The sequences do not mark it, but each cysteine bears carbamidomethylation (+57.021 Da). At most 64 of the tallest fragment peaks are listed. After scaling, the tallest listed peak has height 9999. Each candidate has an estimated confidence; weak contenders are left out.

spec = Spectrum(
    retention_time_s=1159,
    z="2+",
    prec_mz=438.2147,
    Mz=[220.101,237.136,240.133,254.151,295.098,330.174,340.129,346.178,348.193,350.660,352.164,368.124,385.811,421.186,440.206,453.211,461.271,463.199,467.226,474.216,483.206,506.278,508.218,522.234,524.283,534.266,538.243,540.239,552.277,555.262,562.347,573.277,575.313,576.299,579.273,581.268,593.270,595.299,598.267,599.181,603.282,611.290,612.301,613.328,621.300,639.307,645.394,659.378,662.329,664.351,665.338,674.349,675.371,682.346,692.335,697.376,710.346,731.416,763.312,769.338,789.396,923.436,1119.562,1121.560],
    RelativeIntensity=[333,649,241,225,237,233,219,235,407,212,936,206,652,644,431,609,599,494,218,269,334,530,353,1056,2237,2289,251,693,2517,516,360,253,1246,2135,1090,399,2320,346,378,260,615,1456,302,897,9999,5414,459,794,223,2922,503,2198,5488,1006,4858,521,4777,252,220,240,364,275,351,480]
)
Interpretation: VHDSLSAF
Confidence: fairly confident
Elemental formula: C39H58N10O13; Share of listed intensity explained: 49%; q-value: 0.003
Fragment annotation: 237.136 [b2 +VH] | 352.164 [b3 +D] | 220.101 [b4(2+) +S] | 552.277 [b5 +L] | 639.307 [b6 +S] | 710.346 [b7 +A] | 421.186 [b4-H2O] | 534.266 [b5-H2O] | 621.300 [b6-H2O] | 692.335 [b7-H2O] | 524.283 [a5] | 453.211 [internal HDSL]

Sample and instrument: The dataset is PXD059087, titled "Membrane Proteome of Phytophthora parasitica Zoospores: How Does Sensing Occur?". The sample was prepared from Phytophthora nicotianae. The sample: material: zoospore cell body membrane fraction; time: zoospore stage; medium: V8 liquid medium, then 2% water agar for 7 days, zoospores released in water; extract: membrane-enriched (Mem-PER), SDS-PAGE gel band in-gel tryptic digest. Proteolysis: trypsin. The instrument in this experiment was timsTOF Pro.